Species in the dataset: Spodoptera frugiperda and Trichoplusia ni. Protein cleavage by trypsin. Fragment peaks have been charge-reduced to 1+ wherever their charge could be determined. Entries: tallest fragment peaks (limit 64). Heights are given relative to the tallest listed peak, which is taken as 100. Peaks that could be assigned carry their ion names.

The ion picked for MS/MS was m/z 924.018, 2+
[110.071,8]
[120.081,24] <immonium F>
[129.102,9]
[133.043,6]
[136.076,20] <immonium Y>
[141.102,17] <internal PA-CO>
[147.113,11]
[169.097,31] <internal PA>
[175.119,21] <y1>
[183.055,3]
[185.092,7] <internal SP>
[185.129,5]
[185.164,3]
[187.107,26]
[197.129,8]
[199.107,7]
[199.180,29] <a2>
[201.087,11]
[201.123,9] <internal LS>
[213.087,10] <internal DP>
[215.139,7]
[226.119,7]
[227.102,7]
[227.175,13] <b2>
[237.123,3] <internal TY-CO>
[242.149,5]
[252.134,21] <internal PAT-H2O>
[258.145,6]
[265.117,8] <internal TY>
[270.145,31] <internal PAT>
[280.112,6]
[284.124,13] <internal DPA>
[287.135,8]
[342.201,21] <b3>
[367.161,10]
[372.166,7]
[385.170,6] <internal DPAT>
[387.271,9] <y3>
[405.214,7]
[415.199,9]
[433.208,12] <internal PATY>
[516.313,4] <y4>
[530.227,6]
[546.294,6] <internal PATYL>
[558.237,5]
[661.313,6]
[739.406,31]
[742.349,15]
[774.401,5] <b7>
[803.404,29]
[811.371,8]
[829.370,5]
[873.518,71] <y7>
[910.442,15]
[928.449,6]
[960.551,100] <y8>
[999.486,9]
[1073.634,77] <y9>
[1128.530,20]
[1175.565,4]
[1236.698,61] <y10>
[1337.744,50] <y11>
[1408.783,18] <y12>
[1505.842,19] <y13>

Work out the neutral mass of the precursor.
In daltons, 1846.021, from (m/z − 1.00728) × 2.

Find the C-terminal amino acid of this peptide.
Arginine [R].

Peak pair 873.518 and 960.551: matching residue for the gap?
The interval measures 87.033 and matches serine (S), residue mass 87.032.

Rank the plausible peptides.
LLDPATYLSPFLEVIR
ID confidence: firm, 99%

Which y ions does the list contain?
y1, y3, y4, y7, y8, y9, y10, y11, y12 and y13.